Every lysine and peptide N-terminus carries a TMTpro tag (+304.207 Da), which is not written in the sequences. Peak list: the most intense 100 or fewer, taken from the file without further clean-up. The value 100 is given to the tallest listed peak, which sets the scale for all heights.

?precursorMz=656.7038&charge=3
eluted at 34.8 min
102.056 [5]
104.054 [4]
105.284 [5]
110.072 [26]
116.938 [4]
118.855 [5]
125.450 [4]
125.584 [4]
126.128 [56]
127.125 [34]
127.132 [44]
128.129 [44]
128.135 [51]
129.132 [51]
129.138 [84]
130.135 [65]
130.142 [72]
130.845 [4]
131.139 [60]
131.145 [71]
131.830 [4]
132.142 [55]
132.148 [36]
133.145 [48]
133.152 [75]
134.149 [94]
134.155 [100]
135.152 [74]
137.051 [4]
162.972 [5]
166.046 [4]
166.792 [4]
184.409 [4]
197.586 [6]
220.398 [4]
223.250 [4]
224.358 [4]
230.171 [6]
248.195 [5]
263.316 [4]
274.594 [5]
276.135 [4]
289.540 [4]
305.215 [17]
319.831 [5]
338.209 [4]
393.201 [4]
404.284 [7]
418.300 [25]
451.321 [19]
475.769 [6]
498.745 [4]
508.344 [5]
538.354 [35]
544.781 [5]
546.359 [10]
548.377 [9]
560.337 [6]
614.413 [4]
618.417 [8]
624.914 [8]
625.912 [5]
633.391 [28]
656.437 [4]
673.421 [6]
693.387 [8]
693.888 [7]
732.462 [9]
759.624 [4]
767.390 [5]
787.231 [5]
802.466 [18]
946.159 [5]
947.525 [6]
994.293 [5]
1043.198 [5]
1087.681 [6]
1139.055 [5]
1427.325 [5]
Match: LQSVMSAAGSGHSK - 99%
Modified residues: only the fixed ones
Molecular formula: C71[13C]14H144N20[15N]4O26S
Precursor mass error: +7.1 ppm
Backbone bonds with an ion: 8 of 13
Organism: Mus musculus
Precursor neutral mass: 1967.090 Da
What each peak is:
- imm(M), 104.054
- imm(H), 110.072
- reporter, 126.128
- reporter, 127.125
- reporter, 127.132
- reporter, 128.129
- reporter, 128.135
- reporter, 129.132
- reporter, 129.138
- reporter, 130.135
- reporter, 130.142
- reporter, 131.139
- reporter, 131.145
- reporter, 132.142
- reporter, 132.148
- reporter, 133.145
- reporter, 133.152
- reporter, 134.149
- reporter, 134.155
- reporter, 135.152
- tag ion, 305.215
- y3^2, 338.209
- b1, 418.300
- y1, 451.321
- y2, 538.354
- b2, 546.359
- b3, 633.391
- b4, 732.462
- y13-NH3^2, 767.390
- y7, 947.525

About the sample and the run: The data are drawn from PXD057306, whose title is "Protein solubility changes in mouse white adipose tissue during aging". The origin of the sample is Mus musculus. Sample conditions: run type: fraction series; material: white adipose tissue; fraction: basic pH reverse phase fraction 40. The protease used was trypsin. The fragmentation method was HCD, and the measurements were made on Q Exactive HF.